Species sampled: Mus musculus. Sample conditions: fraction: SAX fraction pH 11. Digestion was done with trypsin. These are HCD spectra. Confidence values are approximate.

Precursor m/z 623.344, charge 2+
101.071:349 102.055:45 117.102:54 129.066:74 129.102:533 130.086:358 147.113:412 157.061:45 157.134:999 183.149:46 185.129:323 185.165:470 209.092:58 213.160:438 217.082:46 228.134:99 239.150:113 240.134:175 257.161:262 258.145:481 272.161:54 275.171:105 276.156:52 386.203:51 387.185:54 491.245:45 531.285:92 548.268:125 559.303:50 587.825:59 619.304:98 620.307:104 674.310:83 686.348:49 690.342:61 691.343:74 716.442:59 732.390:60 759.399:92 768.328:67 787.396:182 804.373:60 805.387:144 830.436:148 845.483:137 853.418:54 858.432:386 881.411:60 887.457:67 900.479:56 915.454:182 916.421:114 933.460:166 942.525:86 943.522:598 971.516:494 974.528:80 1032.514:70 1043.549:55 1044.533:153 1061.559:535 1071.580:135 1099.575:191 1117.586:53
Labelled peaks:
147.113 y1 +K
275.171 y2 +Q
716.442 y6
845.483 y7 +E
974.528 y8 +E
1061.559 y9 +S
531.285 y9²⁺
587.825 y10²⁺ +L
185.129 b2 +AL
272.161 b3 +S
686.348 b6 +EER
787.396 b7 +T
858.432 b8 +A
971.516 b9 +I
1099.575 b10 +Q
129.102 y1-H2O
130.086 y1-NH3
257.161 y2-H2O
258.145 y2-NH3
1043.549 y9-H2O
1044.533 y9-NH3
157.134 a2
759.399 a7
830.436 a8
943.522 a9
1071.580 a10
217.082 int. SE
101.071 Imm-Q
102.055 Imm-E
Best candidate: ALSEERTAIQK (confidence 0.99)
Monoisotopic mass: 1244.6725 Da
Bonds covered: 10 of 10
Order not shown by the fragments: none